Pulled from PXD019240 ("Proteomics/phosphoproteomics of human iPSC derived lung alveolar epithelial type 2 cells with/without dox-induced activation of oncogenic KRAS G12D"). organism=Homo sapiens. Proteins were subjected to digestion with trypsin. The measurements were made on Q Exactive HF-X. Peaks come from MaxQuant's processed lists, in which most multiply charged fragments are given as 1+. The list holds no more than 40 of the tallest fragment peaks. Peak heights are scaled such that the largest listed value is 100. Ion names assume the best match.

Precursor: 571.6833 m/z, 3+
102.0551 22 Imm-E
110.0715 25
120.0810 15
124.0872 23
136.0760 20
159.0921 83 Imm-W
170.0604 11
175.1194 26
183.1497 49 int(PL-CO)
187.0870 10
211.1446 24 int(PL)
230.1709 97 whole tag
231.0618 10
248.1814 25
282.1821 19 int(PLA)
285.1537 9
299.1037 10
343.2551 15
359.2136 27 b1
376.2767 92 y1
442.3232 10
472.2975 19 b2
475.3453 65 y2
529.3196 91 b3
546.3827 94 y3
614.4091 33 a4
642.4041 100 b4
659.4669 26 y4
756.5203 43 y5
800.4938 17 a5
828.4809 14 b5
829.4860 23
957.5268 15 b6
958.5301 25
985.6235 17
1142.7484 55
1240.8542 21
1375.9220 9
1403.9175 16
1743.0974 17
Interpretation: [TMT6plex]-ELGIWEPLAVK[TMT6plex]
Estimated probability: 0.99
Modified residues: a TMT 6/10/11-plex tag on the N-terminus and a TMT 6/10/11-plex tag on K11; Calculated monoisotopic mass: 1712.0278 Da; Share of listed intensity explained: 70%; Bonds covered: 10 of 10; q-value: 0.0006; From protein: T-complex protein 1 subunit gamma (CCT3, P49368); Protein's organism: Homo sapiens; Observed mass: 1712.028 Da; Order not fixed by the main ion series: none